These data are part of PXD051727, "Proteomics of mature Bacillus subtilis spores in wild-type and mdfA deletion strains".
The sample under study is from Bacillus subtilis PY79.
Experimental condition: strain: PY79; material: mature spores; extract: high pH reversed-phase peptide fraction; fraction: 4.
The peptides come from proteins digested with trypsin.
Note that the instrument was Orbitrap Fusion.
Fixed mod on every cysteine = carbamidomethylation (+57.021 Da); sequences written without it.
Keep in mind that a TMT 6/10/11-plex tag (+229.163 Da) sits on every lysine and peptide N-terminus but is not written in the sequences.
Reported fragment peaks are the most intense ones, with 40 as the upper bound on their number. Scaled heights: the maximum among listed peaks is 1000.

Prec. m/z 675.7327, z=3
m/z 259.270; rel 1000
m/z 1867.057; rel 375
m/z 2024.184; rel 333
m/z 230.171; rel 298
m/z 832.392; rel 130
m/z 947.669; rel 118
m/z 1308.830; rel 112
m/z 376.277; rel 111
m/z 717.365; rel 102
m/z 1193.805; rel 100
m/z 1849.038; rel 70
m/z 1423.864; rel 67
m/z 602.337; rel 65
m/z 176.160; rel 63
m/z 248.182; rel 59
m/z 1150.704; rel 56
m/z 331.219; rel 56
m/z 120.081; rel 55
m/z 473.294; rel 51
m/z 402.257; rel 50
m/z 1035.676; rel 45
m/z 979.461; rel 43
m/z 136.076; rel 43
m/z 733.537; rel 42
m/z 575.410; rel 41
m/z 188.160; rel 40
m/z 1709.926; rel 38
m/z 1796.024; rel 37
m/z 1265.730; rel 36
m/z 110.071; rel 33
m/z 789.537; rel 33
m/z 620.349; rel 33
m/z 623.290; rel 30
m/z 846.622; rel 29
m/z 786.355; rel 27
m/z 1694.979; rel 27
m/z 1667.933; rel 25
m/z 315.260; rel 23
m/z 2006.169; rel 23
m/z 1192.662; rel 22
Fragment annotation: 376.277 is y1 +K; 733.537 is y2 +K; 846.622 is y3 +L; 947.669 is y4 +T; 1193.805 is y6 +FV; 1308.830 is y7 +D; 1423.864 is y8 +N[Deamidated]; 1694.979 is y11 +AAE; 331.219 is b1 +T; 402.257 is b2 +A; 473.294 is b3 +A; 602.337 is b4 +E; 717.365 is b5 +N[Deamidated]; 832.392 is b6 +D; 979.461 is b7 +F; 120.081 is F immonium; 230.171 is cleaved tag
Suggested sequence: TAAEN[Deamidated]DFVTLKK
Certainty: confident
Mods: deamidation on N5 | Calculated monoisotopic mass: 2024.1762 Da | Bonds covered: 11 of 11 | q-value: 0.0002 | From protein: Keratin, type II cytoskeletal 2 epidermal (KRT2, P35908) | Residues: 276-287 | Protein's organism: Homo sapiens | Precursor neutral mass: 2024.176 Da